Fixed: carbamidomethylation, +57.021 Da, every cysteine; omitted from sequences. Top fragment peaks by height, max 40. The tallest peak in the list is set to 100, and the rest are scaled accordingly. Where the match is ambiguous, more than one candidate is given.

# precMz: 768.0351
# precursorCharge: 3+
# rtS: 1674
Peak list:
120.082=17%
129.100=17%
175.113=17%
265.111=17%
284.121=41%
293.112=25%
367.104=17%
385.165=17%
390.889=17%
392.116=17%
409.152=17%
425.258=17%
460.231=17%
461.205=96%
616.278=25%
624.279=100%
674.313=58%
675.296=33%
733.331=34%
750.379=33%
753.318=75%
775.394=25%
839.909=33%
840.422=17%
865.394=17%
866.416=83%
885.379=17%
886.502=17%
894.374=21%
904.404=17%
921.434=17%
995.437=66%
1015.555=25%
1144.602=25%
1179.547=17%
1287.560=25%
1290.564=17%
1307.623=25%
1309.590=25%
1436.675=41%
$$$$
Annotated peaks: 175.113 -> y1+ +R, 461.205 -> y4+ +GND, 624.279 -> y5+ +Y, 753.318 -> y6+ +E, 866.416 -> y7+ +L, 995.437 -> y8+ +E, 1287.560 -> y10+ +EY, 886.502 -> b8+, 1015.555 -> b9+ +E, 1144.602 -> b10+ +E, 1307.623 -> b11+ +Y, 1436.675 -> b12+ +E, 775.394 -> b13++ +L, 839.909 -> b14++ +E, 921.434 -> b15++ +Y, 284.121 -> internal-PGE, 293.112 -> internal-EY, 385.165 -> internal-PGET, 120.082 -> Imm-F, 840.422 -> b14++ isotope
Plausible peptides:
- KLPGETIFEEYELEYGNDR 99%
Modifications: none | Elemental formula: C103H152N24O36 | Mass error: +1.5 ppm | Share of listed intensity explained: 64% | Backbone bonds with an ion: 9 of 18 | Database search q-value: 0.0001 | Observed mass: 2301.083 Da | Order taken from the database: K1-F8, G16-D18

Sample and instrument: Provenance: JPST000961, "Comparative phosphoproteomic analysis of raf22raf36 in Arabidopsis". The analysed material came from Arabidopsis thaliana. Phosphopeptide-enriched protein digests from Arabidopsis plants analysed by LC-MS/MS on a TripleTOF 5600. Proteins were proteolysed with trypsin. The instrument was TripleTOF 5600.